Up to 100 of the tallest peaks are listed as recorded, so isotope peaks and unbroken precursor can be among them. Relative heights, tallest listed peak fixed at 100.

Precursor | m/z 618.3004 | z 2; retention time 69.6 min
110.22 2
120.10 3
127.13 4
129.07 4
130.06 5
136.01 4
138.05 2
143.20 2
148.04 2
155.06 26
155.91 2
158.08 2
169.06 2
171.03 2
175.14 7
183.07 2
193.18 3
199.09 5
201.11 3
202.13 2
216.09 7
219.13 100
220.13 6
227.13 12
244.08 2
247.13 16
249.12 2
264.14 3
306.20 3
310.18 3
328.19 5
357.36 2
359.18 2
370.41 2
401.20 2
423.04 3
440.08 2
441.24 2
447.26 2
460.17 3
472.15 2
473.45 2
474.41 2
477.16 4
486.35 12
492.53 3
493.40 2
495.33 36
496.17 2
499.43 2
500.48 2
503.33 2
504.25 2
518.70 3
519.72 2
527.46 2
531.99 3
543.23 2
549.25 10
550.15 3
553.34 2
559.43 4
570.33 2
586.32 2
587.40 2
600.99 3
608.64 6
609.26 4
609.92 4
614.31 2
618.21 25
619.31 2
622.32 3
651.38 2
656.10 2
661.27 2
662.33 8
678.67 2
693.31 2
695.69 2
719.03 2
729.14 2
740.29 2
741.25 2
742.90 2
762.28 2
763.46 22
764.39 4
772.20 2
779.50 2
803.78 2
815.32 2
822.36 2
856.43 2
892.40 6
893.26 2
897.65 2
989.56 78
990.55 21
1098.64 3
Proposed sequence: M[Oxidation]VPETLGWMR (confidence 99%)
Formula: C54H86N14O15S2 | Intensity explained: 56% | Source protein: Tetratricopeptide repeat family protein (N4G62_09390, A0ABU5LQM0)
Peak assignments: 175.14 y1, 306.20 y2, 549.25 y4, 662.33 y5, 763.46 y6, 892.40 y7, 989.56 y8, 495.33 y8(2+), 247.13 b2, 486.35 y8-H2O(2+), 120.10 a1, 219.13 a2, 550.15 y4 iso1, 764.39 y6 iso1, 893.26 y7 iso1, 990.55 y8 iso1

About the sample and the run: Species listed for the study: Rhizobium sp. Leaf68 and Sphingomonas sp. Leaf257. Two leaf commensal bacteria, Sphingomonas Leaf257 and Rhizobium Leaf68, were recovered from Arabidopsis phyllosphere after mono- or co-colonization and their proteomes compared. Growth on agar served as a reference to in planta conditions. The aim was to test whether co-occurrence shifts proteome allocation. Protease: trypsin. The spectra come from Orbitrap Fusion, and fragmentation was by HCD. Fragments were measured at unit resolution, so match them within 0.5 m/z.